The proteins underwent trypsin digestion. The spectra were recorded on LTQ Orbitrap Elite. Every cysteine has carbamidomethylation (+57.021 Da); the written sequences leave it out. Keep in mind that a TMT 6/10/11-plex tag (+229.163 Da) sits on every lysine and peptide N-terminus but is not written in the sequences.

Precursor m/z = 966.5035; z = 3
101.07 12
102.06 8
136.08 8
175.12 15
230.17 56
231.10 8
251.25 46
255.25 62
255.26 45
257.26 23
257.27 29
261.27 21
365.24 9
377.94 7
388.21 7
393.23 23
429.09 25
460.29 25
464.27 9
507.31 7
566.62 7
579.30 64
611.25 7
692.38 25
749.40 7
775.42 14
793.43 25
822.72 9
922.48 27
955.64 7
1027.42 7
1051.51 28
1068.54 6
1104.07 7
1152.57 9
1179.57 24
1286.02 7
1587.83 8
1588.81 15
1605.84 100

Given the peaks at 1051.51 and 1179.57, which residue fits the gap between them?
The gap equals 128.06 and corresponds to glutamine (Q), which has a residue mass of 128.06.

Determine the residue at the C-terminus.
Residue: arginine (R).

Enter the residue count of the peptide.
The peptide is 21 residues long.

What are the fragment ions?
y1+ +R	175.12
y4+ +TIA	460.29
y12+	1605.84
b1+ +Y	393.23
b2+ +A	464.27
b3+ +D	579.30
b4+ +L	692.38
b5+ +T	793.43
b6+ +E	922.48
b7+ +E	1051.51
b8+ +Q	1179.57
y12-H2O+	1587.83
y12-NH3+	1588.81
b5-H2O+	775.42
a1+	365.24
int(TE)	231.10
imm Q	101.07
imm E	102.06
imm Y	136.08
cleaved tag	230.17

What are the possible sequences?
#1 YADLTEEQLPSCESLKDTIAR (confident)

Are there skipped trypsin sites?
1 missed: after K16.